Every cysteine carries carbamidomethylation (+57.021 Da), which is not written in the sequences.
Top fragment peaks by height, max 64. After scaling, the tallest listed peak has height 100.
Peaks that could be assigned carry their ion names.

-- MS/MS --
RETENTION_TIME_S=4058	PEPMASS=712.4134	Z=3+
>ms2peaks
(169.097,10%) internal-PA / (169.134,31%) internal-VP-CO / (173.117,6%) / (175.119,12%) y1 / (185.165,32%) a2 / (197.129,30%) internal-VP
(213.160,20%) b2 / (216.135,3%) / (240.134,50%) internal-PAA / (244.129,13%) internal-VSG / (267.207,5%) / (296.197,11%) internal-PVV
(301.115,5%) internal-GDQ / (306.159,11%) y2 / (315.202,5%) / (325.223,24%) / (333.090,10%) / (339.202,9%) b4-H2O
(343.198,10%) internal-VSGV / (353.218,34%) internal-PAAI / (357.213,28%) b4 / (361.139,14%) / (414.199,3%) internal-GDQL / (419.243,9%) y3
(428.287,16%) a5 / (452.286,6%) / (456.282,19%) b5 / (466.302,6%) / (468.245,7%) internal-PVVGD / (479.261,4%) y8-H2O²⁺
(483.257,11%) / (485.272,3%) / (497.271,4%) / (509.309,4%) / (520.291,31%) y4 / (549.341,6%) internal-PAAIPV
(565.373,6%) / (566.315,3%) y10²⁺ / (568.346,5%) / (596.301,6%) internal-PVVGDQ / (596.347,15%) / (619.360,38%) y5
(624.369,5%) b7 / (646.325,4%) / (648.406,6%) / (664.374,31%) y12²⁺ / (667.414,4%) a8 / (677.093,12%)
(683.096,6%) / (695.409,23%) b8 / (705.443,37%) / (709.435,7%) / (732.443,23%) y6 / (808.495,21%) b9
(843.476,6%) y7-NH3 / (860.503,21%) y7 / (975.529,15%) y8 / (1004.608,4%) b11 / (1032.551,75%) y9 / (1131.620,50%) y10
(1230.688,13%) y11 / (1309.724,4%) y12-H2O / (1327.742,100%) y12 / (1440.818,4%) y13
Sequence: IVSGVPAAIPVVGDQLVTLMR
Reliability: almost certain, 99%
Mods: none; Explained intensity: 81%; Bonds covered: 17 of 20; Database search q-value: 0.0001; Source protein: Cytochrome b6 (petB, Q57038); Residues: 157-177; Taxon: Synechocystis sp.; Observed mass: 2134.218 Da

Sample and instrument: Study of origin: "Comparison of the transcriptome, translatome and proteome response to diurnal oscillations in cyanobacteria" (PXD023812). The sample derives from Synechocystis sp. PCC 6803 substr. GT-I. Digestion was done with trypsin. Spectra were recorded on Q Exactive HF using HCD fragmentation.